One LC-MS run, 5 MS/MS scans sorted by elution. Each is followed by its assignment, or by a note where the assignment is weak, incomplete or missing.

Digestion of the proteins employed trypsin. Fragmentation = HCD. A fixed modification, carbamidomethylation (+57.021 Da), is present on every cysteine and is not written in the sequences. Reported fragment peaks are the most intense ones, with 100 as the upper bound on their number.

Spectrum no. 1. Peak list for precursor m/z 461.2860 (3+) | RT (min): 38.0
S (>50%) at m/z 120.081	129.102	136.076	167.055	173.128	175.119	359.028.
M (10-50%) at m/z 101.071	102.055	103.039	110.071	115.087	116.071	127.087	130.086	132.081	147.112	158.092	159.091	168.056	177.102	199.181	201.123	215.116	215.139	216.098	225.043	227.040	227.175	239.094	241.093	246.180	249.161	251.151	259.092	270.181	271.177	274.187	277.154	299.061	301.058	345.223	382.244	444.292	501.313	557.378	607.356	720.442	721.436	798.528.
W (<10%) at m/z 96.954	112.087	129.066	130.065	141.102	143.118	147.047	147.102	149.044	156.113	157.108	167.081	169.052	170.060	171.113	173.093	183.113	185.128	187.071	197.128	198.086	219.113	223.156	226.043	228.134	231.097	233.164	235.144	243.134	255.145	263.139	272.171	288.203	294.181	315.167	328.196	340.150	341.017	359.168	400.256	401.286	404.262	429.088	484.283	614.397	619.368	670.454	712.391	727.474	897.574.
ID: unidentified

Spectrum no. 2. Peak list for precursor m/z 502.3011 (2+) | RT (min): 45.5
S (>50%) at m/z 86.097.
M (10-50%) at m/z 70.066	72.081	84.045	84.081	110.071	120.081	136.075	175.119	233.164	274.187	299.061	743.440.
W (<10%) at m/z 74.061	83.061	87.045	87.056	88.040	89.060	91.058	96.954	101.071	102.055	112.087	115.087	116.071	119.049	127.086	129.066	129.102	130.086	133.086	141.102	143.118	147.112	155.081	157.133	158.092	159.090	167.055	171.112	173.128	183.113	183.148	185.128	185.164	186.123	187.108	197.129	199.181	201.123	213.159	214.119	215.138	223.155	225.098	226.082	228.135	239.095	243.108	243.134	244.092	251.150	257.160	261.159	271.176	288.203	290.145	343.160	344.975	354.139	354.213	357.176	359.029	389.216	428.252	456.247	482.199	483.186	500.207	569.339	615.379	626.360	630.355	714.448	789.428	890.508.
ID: LFQLLVDR (0.65) / IFLENVIR (0.10)
Labelled peaks (first sequence): V immonium at 72.081 | Q-17 immonium at 84.045 | L/I immonium at 86.097 | D immonium at 88.040 | Q immonium at 101.071 | R-17 immonium at 112.087 | F immonium at 120.081 | y1-17 at 158.092 | y1 at 175.119 | int LV-28 at 185.164 | int LV at 213.159 | a2 at 233.164 | b2 at 261.159 | y2 at 290.145 | b3 at 389.216 | b5 at 615.379 | b6 at 714.448 | y6 at 743.440 | y7 at 890.508

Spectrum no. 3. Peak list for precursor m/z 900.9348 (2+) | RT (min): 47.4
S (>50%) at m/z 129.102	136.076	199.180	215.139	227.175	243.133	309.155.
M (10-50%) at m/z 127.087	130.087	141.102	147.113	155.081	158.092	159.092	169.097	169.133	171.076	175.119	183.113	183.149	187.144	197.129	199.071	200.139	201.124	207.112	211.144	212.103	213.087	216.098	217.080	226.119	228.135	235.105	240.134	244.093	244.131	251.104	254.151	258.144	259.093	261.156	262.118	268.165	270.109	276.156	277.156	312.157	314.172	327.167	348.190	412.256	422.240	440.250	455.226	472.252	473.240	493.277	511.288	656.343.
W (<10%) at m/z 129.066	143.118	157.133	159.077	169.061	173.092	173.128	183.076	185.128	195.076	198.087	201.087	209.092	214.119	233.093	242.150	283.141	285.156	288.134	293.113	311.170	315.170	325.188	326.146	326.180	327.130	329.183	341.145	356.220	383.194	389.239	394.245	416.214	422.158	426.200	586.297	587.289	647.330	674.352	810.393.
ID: no confident match

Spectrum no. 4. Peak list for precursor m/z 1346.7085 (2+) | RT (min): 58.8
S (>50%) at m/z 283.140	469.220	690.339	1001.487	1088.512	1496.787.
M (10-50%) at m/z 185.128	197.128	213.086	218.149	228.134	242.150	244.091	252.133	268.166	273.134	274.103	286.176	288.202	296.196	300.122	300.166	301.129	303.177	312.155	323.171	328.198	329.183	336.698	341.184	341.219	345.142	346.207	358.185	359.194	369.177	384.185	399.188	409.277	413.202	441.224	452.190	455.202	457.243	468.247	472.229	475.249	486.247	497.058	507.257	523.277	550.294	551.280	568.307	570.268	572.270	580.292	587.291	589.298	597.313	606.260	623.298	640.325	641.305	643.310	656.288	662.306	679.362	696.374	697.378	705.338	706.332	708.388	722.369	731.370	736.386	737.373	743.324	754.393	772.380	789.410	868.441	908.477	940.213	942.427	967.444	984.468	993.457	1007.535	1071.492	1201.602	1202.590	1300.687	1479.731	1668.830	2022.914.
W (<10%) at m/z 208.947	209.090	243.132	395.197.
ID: no reliable match

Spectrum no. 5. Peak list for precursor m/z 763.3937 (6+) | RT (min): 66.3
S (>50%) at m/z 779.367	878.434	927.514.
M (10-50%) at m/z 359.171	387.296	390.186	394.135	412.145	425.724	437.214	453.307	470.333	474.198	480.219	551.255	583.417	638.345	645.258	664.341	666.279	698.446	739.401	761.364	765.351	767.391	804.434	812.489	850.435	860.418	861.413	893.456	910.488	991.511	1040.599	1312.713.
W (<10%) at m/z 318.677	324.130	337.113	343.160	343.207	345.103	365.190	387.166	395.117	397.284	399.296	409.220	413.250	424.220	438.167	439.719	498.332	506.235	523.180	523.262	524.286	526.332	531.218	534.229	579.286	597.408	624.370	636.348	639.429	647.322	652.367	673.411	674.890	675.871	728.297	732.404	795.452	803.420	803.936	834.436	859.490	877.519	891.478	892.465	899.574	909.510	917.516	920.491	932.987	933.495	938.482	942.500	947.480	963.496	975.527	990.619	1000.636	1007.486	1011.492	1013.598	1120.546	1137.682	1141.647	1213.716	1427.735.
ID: no confident match